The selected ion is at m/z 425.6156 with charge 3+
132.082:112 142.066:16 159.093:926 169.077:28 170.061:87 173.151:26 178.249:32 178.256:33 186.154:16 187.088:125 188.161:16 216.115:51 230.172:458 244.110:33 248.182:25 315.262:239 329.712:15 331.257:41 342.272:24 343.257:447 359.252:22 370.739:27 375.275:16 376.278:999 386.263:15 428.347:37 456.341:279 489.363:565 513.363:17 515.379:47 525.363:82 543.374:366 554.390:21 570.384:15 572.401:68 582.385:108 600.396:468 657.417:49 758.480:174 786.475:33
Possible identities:
1. [TMT6plex]-IISGWLK[TMT6plex], 0.99
Elemental formula: C56[13C]8H105N11[15N]2O13
Error: +6.7 ppm
Matched intensity: 88%
Bond coverage: 6 of 6
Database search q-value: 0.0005
Precursor neutral mass: 1273.825 Da
Fragment ions:
132.082 112 ?
142.066 16 ?
159.093 926 W immonium
169.077 28 ?
170.061 87 ?
173.151 26 ?
178.249 32 ?
178.256 33 ?
186.154 16 ?
187.088 125 ?
188.161 16 ?
216.115 51 internal GW-CO
230.172 458 whole tag
244.110 33 internal GW
248.182 25 ?
315.262 239 a1
329.712 15 y3-NH3^2+
331.257 41 ?
342.272 24 ?
343.257 447 b1
359.252 22 y1-NH3
370.739 27 ?
375.275 16 ?
376.278 999 y1
386.263 15 ?
428.347 37 a2
456.341 279 b2
489.363 565 y2
513.363 17 ?
515.379 47 a3
525.363 82 b3-H2O
543.374 366 b3
554.390 21 ?
570.384 15 ?
572.401 68 a4
582.385 108 b4-H2O
600.396 468 b4
657.417 49 ?
758.480 174 a5
786.475 33 b5

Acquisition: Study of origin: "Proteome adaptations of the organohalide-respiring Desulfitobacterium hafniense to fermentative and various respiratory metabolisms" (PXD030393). Species sampled: Desulfitobacterium hafniense DCB-2. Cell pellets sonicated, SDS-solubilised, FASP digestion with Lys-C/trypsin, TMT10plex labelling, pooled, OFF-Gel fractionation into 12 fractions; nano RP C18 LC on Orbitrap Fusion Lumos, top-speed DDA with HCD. The sample: strain: DCB-2; material: cells; extract: OFF-Gel peptide fraction; fraction: 12. The enzyme used for digestion was trypsin. The instrument was Orbitrap Fusion Lumos, and the fragmentation method was HCD.